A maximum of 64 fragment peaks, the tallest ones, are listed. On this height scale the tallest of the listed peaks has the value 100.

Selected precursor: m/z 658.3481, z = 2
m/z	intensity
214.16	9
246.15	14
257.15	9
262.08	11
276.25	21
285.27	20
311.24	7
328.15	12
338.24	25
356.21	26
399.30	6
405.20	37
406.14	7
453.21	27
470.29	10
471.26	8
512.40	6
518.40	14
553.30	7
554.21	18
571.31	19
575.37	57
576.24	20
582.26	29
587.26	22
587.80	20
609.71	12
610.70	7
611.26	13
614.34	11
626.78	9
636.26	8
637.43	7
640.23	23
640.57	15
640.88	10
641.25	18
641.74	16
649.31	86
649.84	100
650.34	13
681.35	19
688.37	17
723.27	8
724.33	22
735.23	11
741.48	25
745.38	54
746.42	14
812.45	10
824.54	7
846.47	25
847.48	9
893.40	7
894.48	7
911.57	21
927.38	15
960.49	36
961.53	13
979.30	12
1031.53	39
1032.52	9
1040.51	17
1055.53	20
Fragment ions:
y(2) +TR 276.25
y(3) +E 405.20
y(4) +L 518.40
y(5) +G 575.37
y(6) +L 688.37
y(7) +G 745.38
y(8) +T 846.47
y(9) +N 960.49
y(10) +A 1031.53
b(3) +AAA 214.16
b(4) +A 285.27
b(5) +A 356.21
b(6) +N 470.29
b(7) +T 571.31
b(9) +GL 741.48
b(11) +GL 911.57
b(12) +E 1040.51
b(5)-H2O 338.24
b(6)-NH3 453.21
b(7)-H2O 553.30
b(7)-NH3 554.21
b(8)-NH3 611.26
b(9)-NH3 724.33
b(11)-H2O 893.40
a(4) 257.15
a(5) 328.15
precursor-H2O++ 649.84
y(3) isotope 406.14
y(5) isotope 576.24
y(7) isotope 746.42
y(8) isotope 847.48
y(9) isotope 961.53
y(10) isotope 1032.52
Candidates, best first: {"AAAAANTGLGLETR": "99%"}
Chemical formula: C54H94N18O20
Intensity explained: 62%
Bonds covered: 10 of 13
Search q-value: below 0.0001
Source protein: Rubisco LSMT substrate-binding domain-containing protein (AB1Y20_015002, A0AB34K199)
Location: 62-75
Taxon: Prymnesium parvum

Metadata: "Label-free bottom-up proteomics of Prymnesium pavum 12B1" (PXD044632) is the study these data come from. Biological source: Prymnesium parvum. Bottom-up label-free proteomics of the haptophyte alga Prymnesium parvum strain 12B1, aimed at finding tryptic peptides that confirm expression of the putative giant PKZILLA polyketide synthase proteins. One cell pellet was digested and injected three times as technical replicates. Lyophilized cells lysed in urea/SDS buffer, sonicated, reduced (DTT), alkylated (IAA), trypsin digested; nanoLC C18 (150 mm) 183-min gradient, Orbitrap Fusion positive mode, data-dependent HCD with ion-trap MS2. The sample: strain: 12B1; material: lyophilized cell pellet; extract: tryptic peptides (urea/SDS lysate). Enzyme: trypsin. The spectra come from Orbitrap Fusion, and fragmentation was by CID. Fragment masses are of low resolution, good to about 0.5 m/z.